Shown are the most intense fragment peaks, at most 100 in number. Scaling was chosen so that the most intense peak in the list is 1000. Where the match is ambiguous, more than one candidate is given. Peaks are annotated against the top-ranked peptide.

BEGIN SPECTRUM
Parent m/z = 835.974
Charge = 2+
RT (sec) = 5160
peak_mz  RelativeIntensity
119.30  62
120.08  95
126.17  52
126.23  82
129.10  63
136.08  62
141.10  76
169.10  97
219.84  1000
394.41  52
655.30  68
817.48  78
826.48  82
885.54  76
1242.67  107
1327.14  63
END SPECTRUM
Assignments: y9 at 885.54, y12 at 1242.67, b2 at 169.10, y1-H2O at 129.10, b6-H2O at 655.30, a2 at 141.10, imm. F at 120.08
Interpretation: APFLDELAALGVEVVK
Conf.: tentative
Lower-ranked matches: none
Neutral mass: 1669.933 Da

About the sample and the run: In terms of species, the sample is from Drosophila melanogaster. Experimental condition: material: flight muscle. Protease for the digest: trypsin. Fragmentation by HCD; spectra measured on Q Exactive HF.